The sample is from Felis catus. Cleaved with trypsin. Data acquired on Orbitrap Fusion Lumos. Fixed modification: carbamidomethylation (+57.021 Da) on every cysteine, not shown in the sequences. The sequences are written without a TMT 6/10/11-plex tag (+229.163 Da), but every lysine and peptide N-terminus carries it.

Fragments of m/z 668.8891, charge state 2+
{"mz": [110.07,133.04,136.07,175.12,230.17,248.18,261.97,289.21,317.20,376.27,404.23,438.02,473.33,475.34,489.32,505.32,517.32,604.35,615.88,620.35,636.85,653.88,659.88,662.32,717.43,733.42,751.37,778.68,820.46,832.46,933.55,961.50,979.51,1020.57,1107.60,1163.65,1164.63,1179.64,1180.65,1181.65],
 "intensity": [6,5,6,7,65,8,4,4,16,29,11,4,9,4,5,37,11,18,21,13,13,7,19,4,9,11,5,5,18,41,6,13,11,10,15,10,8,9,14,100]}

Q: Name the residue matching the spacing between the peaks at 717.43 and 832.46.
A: Here the gap is 115.03, a match for aspartate (D) with its residue mass of 115.03.

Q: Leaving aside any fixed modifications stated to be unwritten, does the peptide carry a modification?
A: None.

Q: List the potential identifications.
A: SSLSIDEK (prob. 0.99)

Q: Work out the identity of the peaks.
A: cleaved tag = 230.17, a1 = 289.21, b1 = 317.20, y1 = 376.27, b2 = 404.23, a3 = 489.32, y2 = 505.32, b3 = 517.32, b4 = 604.35, y3 = 620.35, prec-H2O^2 = 659.88, b5 = 717.43, y4 = 733.42, y5 = 820.46, b6 = 832.46, y6 = 933.55, b7 = 961.50, y7 = 1020.57